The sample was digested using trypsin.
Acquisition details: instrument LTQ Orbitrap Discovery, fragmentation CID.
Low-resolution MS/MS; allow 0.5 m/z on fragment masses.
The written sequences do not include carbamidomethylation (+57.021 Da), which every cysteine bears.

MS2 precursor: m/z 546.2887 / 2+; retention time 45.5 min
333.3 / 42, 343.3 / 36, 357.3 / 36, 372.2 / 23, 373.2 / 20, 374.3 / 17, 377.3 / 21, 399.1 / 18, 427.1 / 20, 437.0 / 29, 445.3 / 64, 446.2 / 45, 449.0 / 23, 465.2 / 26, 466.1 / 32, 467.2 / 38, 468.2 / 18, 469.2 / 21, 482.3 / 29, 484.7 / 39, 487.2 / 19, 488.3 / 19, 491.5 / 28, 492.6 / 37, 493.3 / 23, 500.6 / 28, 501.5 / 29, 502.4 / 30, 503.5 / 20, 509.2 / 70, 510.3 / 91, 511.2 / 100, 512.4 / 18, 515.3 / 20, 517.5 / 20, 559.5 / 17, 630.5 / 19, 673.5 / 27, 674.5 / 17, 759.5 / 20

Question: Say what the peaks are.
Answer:
333.3  y_3
559.5  y_5
630.5  y_6
511.2  y_9 2+
759.5  b_7
515.3  b_5-H2O
445.3  y_8 2+ or b_4-NH3

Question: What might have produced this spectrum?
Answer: AMMQALLGTR
Match probability: 0.98

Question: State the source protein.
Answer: Troponin I, cardiac muscle (Tnni3, P48787), residues 154 to 163.

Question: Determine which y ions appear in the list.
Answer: y3, y5, y6 and y9.